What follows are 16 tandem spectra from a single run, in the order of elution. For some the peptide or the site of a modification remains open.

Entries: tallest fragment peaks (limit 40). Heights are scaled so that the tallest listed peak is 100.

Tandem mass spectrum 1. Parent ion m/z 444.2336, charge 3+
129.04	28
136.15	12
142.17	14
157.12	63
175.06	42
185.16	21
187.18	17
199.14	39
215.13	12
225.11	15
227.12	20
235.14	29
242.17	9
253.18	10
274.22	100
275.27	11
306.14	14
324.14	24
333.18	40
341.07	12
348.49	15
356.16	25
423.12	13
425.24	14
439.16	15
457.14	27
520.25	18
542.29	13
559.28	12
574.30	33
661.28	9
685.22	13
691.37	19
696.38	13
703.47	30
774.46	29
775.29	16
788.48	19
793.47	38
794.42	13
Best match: ITADHPHIGDVR
Match confidence: medium
Other possibilities: none close
Assignments:
129.04	28	?
136.15	12	?
142.17	14	?
157.12	63	y1-H2O
175.06	42	y1
185.16	21	?
187.18	17	a2
199.14	39	?
215.13	12	b2
225.11	15	?
227.12	20	?
235.14	29	?
242.17	9	?
253.18	10	?
274.22	100	y2
275.27	11	?
306.14	14	?
324.14	24	?
333.18	40	?
341.07	12	?
348.49	15	?
356.16	25	?
423.12	13	?
425.24	14	?
439.16	15	?
457.14	27	?
520.25	18	b5-H2O or b10-H2O 2+
542.29	13	y5-NH3
559.28	12	y5
574.30	33	?
661.28	9	?
685.22	13	?
691.37	19	?
696.38	13	y6
703.47	30	?
774.46	29	?
775.29	16	?
788.48	19	?
793.47	38	y7
794.42	13	y7 13C

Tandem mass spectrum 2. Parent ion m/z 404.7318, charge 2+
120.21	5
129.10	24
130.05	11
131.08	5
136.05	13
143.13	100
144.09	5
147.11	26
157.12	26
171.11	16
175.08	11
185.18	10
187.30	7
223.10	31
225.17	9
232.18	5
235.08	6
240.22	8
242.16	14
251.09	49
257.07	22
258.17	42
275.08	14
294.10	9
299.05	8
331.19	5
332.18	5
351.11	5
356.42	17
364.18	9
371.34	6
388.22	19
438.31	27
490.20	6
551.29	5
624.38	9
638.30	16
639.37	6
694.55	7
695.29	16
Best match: LAGEYKK
Match confidence: fairly high
Other possibilities: AVSYLQK [very low]
The evidence is split between these peptides.
Formula: C37H61N9O11 | Mass error: -0.0 ppm | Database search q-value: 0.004
Assignments (first sequence):
120.21	5	?
129.10	24	y1-H2O
130.05	11	?
131.08	5	?
136.05	13	Imm-Y
143.13	100	?
144.09	5	?
147.11	26	y1
157.12	26	a2
171.11	16	?
175.08	11	?
185.18	10	b2
187.30	7	?
223.10	31	?
225.17	9	b3-NH3
232.18	5	?
235.08	6	?
240.22	8	?
242.16	14	b3
251.09	49	?
257.07	22	?
258.17	42	y2-NH3
275.08	14	?
294.10	9	?
299.05	8	?
331.19	5	?
332.18	5	?
351.11	5	?
356.42	17	?
364.18	9	?
371.34	6	b4
388.22	19	?
438.31	27	y3
490.20	6	?
551.29	5	?
624.38	9	y5
638.30	16	?
639.37	6	?
694.55	7	?
695.29	16	y6

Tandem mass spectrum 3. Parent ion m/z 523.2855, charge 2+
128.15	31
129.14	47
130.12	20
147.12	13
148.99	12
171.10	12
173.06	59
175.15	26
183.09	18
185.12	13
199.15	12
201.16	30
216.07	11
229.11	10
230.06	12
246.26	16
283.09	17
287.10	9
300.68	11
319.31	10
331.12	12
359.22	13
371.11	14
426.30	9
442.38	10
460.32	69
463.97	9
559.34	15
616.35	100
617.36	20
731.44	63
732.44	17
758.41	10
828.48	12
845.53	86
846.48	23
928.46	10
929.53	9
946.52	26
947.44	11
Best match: VTEVLQSNR
Match confidence: medium
Other possibilities: none close
Assignments:
128.15	31	?
129.14	47	?
130.12	20	?
147.12	13	?
148.99	12	?
171.10	12	?
173.06	59	a2
175.15	26	y1
183.09	18	b2-H2O
185.12	13	?
199.15	12	?
201.16	30	b2
216.07	11	?
229.11	10	?
230.06	12	?
246.26	16	?
283.09	17	?
287.10	9	?
300.68	11	?
319.31	10	?
331.12	12	?
359.22	13	?
371.11	14	?
426.30	9	?
442.38	10	?
460.32	69	?
463.97	9	?
559.34	15	?
616.35	100	?
617.36	20	y5
731.44	63	?
732.44	17	?
758.41	10	?
828.48	12	y7-NH3
845.53	86	y7
846.48	23	y7 13C
928.46	10	?
929.53	9	?
946.52	26	y8
947.44	11	y8 13C

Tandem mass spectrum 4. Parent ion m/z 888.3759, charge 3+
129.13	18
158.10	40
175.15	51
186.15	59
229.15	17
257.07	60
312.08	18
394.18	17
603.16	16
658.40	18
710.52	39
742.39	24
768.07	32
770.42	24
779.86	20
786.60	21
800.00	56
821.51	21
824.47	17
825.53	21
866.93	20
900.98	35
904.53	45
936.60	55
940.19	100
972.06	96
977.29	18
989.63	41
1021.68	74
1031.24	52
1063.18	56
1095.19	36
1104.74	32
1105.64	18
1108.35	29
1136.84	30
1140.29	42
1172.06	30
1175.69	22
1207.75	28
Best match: no peptide assigned

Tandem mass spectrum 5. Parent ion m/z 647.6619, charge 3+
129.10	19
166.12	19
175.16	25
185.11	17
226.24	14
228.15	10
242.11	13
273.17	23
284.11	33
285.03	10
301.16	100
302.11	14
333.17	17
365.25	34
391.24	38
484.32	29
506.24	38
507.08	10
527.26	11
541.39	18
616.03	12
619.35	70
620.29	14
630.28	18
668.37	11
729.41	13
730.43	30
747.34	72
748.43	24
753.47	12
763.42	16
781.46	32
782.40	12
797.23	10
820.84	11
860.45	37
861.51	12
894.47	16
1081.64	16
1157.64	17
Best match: YHPKEEPSLIQIDSER
Match confidence: high
Other possibilities: none close
Formula: C85H133N23O29 | Mass error: -0.0 ppm | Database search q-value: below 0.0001
Assignments:
129.10	19	?
166.12	19	?
175.16	25	y1
185.11	17	?
226.24	14	?
228.15	10	?
242.11	13	?
273.17	23	a2
284.11	33	?
285.03	10	?
301.16	100	b2
302.11	14	?
333.17	17	?
365.25	34	?
391.24	38	y3
484.32	29	?
506.24	38	y4
507.08	10	y4 13C
527.26	11	?
541.39	18	b9 2+
616.03	12	?
619.35	70	y5
620.29	14	y5 13C
630.28	18	?
668.37	11	?
729.41	13	y6-H2O
730.43	30	?
747.34	72	y6
748.43	24	y6 13C
753.47	12	?
763.42	16	y13-H2O 2+
781.46	32	?
782.40	12	?
797.23	10	?
820.84	11	y14 2+
860.45	37	y7
861.51	12	y7 13C
894.47	16	?
1081.64	16	b9
1157.64	17	y10

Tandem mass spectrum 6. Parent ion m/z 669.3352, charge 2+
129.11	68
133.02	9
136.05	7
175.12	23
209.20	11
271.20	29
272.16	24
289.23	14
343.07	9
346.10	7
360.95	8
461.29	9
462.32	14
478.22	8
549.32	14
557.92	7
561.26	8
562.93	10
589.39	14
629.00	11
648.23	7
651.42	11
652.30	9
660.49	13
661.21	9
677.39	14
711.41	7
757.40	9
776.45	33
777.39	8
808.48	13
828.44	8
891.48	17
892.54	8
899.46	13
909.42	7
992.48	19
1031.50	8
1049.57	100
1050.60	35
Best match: M[Oxidation]ERLDVAFANR
Match confidence: very low
Other possibilities: QDPLLHNMVDR [very low]
The evidence is split between these peptides.
Assignments (first sequence):
129.11	68	?
133.02	9	?
136.05	7	?
175.12	23	y1
209.20	11	?
271.20	29	y2-H2O
272.16	24	?
289.23	14	y2
343.07	9	y3-NH3
346.10	7	?
360.95	8	?
461.29	9	?
462.32	14	?
478.22	8	?
549.32	14	?
557.92	7	?
561.26	8	y5-NH3
562.93	10	?
589.39	14	?
629.00	11	?
648.23	7	?
651.42	11	?
652.30	9	?
660.49	13	precursor-H2O 2+
661.21	9	b5
677.39	14	y6
711.41	7	?
757.40	9	?
776.45	33	?
777.39	8	?
808.48	13	?
828.44	8	?
891.48	17	?
892.54	8	?
899.46	13	?
909.42	7	?
992.48	19	?
1031.50	8	b9-H2O
1049.57	100	b9
1050.60	35	b9 13C

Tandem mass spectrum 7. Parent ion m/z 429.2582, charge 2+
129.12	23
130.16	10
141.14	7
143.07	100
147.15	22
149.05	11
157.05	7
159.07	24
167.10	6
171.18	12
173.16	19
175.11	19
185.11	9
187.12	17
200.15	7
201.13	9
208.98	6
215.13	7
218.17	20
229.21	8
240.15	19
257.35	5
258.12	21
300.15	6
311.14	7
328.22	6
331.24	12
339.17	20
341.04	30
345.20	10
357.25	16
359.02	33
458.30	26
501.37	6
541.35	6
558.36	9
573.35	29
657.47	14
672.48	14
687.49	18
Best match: GIEQVLAK
Match confidence: medium
Other possibilities: none close
Assignments:
129.12	23	y1-H2O
130.16	10	?
141.14	7	?
143.07	100	a2
147.15	22	y1
149.05	11	?
157.05	7	?
159.07	24	?
167.10	6	?
171.18	12	b2
173.16	19	?
175.11	19	?
185.11	9	?
187.12	17	?
200.15	7	y2-H2O
201.13	9	y2-NH3
208.98	6	?
215.13	7	?
218.17	20	y2
229.21	8	?
240.15	19	?
257.35	5	?
258.12	21	?
300.15	6	b3
311.14	7	?
328.22	6	?
331.24	12	y3
339.17	20	?
341.04	30	?
345.20	10	?
357.25	16	?
359.02	33	?
458.30	26	?
501.37	6	?
541.35	6	y5-NH3
558.36	9	y5
573.35	29	?
657.47	14	?
672.48	14	?
687.49	18	y6

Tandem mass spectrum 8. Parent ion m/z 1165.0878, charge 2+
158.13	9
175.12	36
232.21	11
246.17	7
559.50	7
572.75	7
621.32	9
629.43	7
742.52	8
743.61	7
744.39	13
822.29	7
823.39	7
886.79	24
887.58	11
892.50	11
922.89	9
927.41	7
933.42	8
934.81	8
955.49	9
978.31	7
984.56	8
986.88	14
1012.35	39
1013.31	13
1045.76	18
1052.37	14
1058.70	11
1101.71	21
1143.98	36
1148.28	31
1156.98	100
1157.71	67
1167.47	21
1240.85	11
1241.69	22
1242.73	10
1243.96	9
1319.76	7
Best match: ENLSNEVFRPHYTPNTAIAR
Match confidence: high
Other possibilities: none close
Formula: C102H157N31O32 | Mass error: -0.0 ppm | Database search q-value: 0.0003
Assignments:
158.13	9	y1-NH3
175.12	36	y1
232.21	11	?
246.17	7	y2
559.50	7	?
572.75	7	y10 2+
621.32	9	y11 2+
629.43	7	?
742.52	8	y7
743.61	7	?
744.39	13	?
822.29	7	y14 2+
823.39	7	?
886.79	24	y15 2+
887.58	11	?
892.50	11	?
922.89	9	?
927.41	7	?
933.42	8	b8
934.81	8	y16-H2O 2+
955.49	9	?
978.31	7	y17-H2O 2+
984.56	8	?
986.88	14	?
1012.35	39	?
1013.31	13	?
1045.76	18	?
1052.37	14	?
1058.70	11	?
1101.71	21	?
1143.98	36	y10
1148.28	31	?
1156.98	100	?
1157.71	67	?
1167.47	21	?
1240.85	11	y11
1241.69	22	?
1242.73	10	?
1243.96	9	?
1319.76	7	?

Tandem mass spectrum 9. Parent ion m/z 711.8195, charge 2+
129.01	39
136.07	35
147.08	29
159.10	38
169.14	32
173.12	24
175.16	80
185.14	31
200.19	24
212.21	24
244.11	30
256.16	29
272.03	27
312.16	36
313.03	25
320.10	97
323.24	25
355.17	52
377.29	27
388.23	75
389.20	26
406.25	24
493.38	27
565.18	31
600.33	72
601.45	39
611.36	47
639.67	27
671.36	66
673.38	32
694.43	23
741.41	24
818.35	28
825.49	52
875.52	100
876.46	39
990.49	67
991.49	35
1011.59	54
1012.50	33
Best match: unassigned

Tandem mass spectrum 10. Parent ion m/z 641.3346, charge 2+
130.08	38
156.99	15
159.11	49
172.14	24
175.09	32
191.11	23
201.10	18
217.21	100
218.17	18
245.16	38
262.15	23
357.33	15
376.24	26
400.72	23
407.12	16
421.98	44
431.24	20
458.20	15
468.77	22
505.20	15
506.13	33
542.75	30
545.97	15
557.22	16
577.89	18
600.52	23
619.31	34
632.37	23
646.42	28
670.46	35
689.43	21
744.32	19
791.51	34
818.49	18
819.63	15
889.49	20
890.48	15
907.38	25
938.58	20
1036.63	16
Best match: M[Oxidation]NLYSLLQQR
Match confidence: medium
Other possibilities: MLFAEALETQK selected as M+1 [very low]
The evidence is split between these peptides.
Assignments (first sequence):
130.08	38	?
156.99	15	y1-H2O
159.11	49	?
172.14	24	?
175.09	32	y1
191.11	23	?
201.10	18	?
217.21	100	?
218.17	18	?
245.16	38	b2-NH3
262.15	23	b2
357.33	15	b3-H2O
376.24	26	?
400.72	23	?
407.12	16	?
421.98	44	?
431.24	20	y3
458.20	15	?
468.77	22	?
505.20	15	?
506.13	33	?
542.75	30	?
545.97	15	?
557.22	16	?
577.89	18	?
600.52	23	?
619.31	34	?
632.37	23	precursor-H2O 2+
646.42	28	?
670.46	35	?
689.43	21	?
744.32	19	y6
791.51	34	?
818.49	18	?
819.63	15	?
889.49	20	y7-H2O
890.48	15	?
907.38	25	y7
938.58	20	?
1036.63	16	?

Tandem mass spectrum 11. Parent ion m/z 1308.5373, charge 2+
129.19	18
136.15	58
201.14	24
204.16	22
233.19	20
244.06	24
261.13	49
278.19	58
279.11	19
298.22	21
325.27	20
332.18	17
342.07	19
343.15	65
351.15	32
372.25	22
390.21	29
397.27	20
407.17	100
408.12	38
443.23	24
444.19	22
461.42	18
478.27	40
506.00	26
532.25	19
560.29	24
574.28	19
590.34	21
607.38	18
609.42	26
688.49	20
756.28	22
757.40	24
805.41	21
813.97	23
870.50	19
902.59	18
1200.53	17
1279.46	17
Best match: none found

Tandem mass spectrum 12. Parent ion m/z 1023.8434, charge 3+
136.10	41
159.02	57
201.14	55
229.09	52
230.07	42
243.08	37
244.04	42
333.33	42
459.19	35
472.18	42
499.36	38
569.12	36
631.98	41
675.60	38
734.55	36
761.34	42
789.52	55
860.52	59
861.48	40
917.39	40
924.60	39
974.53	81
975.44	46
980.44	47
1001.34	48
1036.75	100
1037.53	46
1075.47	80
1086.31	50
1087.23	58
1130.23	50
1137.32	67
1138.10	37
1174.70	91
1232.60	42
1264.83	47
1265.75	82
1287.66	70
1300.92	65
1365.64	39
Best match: EVIEAGAQTVLLNPTGVDVAEDREQMER
Match confidence: low
Other possibilities: none close
Assignments:
136.10	41	?
159.02	57	?
201.14	55	a2
229.09	52	b2
230.07	42	?
243.08	37	?
244.04	42	?
333.33	42	?
459.19	35	?
472.18	42	?
499.36	38	?
569.12	36	?
631.98	41	y10 2+
675.60	38	?
734.55	36	?
761.34	42	?
789.52	55	?
860.52	59	?
861.48	40	?
917.39	40	?
924.60	39	?
974.53	81	?
975.44	46	?
980.44	47	?
1001.34	48	?
1036.75	100	y18 2+
1037.53	46	?
1075.47	80	?
1086.31	50	y19 2+
1087.23	58	?
1130.23	50	?
1137.32	67	?
1138.10	37	?
1174.70	91	?
1232.60	42	?
1264.83	47	y23 2+
1265.75	82	?
1287.66	70	?
1300.92	65	?
1365.64	39	?

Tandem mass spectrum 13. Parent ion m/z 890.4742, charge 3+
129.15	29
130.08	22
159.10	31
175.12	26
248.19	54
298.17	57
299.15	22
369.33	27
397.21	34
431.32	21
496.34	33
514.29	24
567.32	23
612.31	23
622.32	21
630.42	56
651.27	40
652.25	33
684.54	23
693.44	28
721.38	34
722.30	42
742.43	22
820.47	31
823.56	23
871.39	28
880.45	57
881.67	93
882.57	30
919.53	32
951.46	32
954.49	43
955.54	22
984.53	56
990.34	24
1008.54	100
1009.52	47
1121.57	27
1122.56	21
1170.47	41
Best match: GVLM[Oxidation]GGVPGVAPAEVVVIGAGTAGYNAAR
Match confidence: fairly high
Other possibilities: none close
Formula: C117H193N33O36S | Mass error: +0.0 ppm | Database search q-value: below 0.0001
Assignments:
129.15	29	a2
130.08	22	?
159.10	31	y3 2+
175.12	26	y1
248.19	54	?
298.17	57	?
299.15	22	?
369.33	27	?
397.21	34	?
431.32	21	y4
496.34	33	?
514.29	24	?
567.32	23	?
612.31	23	b7-H2O
622.32	21	?
630.42	56	b7
651.27	40	y6
652.25	33	?
684.54	23	?
693.44	28	?
721.38	34	?
722.30	42	y7
742.43	22	?
820.47	31	?
823.56	23	?
871.39	28	?
880.45	57	y9
881.67	93	?
882.57	30	?
919.53	32	?
951.46	32	y10
954.49	43	b11
955.54	22	b11 13C
984.53	56	?
990.34	24	?
1008.54	100	y11
1009.52	47	y11 13C
1121.57	27	y12
1122.56	21	?
1170.47	41	?

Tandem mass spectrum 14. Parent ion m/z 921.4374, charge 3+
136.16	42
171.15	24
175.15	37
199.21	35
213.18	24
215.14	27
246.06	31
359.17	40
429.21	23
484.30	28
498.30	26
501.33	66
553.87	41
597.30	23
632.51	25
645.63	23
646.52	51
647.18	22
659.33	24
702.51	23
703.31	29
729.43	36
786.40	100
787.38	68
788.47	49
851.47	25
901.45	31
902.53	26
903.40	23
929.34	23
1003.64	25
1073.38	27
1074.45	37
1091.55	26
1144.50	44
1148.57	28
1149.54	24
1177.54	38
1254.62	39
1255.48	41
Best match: SRAELEELYGFLTPDDETVVYC[Carbamidomethyl]R
Match confidence: very low
Other possibilities: AAQTAAEIAMVTKAVGASTDQFM[Oxidation]M[Oxidation]MR [very low]; AAQTAAEIAMVTKAVGASTDQFM[Oxidation]MM[Oxidation]R [very low]
Assignments (first sequence):
136.16	42	Imm-Y
171.15	24	?
175.15	37	y1
199.21	35	?
213.18	24	?
215.14	27	?
246.06	31	?
359.17	40	?
429.21	23	?
484.30	28	?
498.30	26	y3
501.33	66	?
553.87	41	?
597.30	23	y4
632.51	25	?
645.63	23	?
646.52	51	?
647.18	22	?
659.33	24	?
702.51	23	?
703.31	29	?
729.43	36	?
786.40	100	?
787.38	68	?
788.47	49	?
851.47	25	?
901.45	31	?
902.53	26	?
903.40	23	?
929.34	23	?
1003.64	25	?
1073.38	27	?
1074.45	37	b9-NH3 or b19-H2O 2+
1091.55	26	b9
1144.50	44	?
1148.57	28	b10
1149.54	24	b10 13C
1177.54	38	?
1254.62	39	?
1255.48	41	?

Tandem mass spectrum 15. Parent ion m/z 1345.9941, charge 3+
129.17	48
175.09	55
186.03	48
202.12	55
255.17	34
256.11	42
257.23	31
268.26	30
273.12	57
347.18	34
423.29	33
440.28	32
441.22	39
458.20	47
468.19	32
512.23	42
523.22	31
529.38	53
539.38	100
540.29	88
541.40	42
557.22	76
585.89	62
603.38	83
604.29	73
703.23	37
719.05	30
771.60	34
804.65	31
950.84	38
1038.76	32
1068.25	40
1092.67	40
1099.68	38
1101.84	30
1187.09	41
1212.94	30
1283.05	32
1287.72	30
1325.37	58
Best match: no confident match

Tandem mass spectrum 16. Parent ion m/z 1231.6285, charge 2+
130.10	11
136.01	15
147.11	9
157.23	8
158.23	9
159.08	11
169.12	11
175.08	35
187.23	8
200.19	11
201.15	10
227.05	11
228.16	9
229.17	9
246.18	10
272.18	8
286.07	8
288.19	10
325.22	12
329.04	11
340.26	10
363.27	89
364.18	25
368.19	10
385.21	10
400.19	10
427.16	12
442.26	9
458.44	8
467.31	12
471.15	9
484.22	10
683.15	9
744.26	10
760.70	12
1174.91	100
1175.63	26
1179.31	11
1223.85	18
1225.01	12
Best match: DIRVEFQSGGPGAPALYLLDGMR
Match confidence: fairly high
Other possibilities: none close
Formula: C109H172N30O33S | Mass error: +0.0 ppm | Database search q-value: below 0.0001
Assignments:
130.10	11	?
136.01	15	Imm-Y
147.11	9	?
157.23	8	y1-H2O
158.23	9	?
159.08	11	?
169.12	11	?
175.08	35	y1
187.23	8	?
200.19	11	?
201.15	10	?
227.05	11	?
228.16	9	?
229.17	9	?
246.18	10	?
272.18	8	?
286.07	8	?
288.19	10	y2-H2O
325.22	12	?
329.04	11	?
340.26	10	?
363.27	89	y3
364.18	25	y3 13C
368.19	10	b3-NH3
385.21	10	b3
400.19	10	?
427.16	12	?
442.26	9	?
458.44	8	?
467.31	12	b4-NH3
471.15	9	?
484.22	10	b4
683.15	9	?
744.26	10	?
760.70	12	?
1174.91	100	?
1175.63	26	?
1179.31	11	?
1223.85	18	?
1225.01	12	?

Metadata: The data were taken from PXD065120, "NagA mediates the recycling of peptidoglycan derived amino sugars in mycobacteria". Taxon: Mycolicibacterium smegmatis. Sample details: material: whole cells; medium: Middlebrook 7H9; time: mid-exponential phase (OD600 0.8); genotype: nagA deletion mutant. The digestion used trypsin. Instrument | Orbitrap Fusion. MS2 resolution: low (0.5 m/z tolerance).